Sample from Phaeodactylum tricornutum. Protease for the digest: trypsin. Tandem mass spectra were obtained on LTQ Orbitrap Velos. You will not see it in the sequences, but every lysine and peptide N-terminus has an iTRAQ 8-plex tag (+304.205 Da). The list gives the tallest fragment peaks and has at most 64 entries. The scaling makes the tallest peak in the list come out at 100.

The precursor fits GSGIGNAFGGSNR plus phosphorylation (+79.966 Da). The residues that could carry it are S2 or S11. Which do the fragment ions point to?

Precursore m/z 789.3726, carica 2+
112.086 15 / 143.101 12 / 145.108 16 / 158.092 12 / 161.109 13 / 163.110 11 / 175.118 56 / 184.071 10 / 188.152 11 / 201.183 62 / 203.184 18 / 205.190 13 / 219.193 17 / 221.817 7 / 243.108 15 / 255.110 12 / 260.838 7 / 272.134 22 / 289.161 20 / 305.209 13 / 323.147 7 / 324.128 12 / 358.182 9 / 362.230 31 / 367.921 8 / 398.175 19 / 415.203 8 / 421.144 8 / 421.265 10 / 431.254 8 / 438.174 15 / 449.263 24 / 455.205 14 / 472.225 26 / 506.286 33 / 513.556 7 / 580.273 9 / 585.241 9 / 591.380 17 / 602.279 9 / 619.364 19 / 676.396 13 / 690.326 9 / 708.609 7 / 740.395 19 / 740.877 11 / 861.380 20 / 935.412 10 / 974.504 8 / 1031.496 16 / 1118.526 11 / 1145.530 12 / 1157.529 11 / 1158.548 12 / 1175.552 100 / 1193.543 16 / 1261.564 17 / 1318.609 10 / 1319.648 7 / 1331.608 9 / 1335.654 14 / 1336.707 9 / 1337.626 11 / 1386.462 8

Modification at S11 explains b2 at 449.263, b3 at 506.286 and b4 at 619.364; modification at S2 does not. The modified site is S11, giving GSGIGNAFGGS[+79.9663]NR.

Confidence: firm
Peak annotations: 175.118 -> y1; 289.161 -> y2; 362.230 -> b1; 449.263 -> b2; 506.286 -> b3; 619.364 -> b4; 676.396 -> b5; 158.092 -> y1-NH3; 272.134 -> y2-NH3; 358.182 -> y3-H3PO4; 415.203 -> y4-H3PO4; 472.225 -> y5-H3PO4; 690.326 -> y7-H3PO4; 861.380 -> y9-H3PO4; 1031.496 -> y11-H3PO4; 1118.526 -> y12-H3PO4; 431.254 -> b2-H2O; 421.265 -> a2; 243.108 -> int(GNA); 112.086 -> immonium R-NH3; 305.209 -> whole tag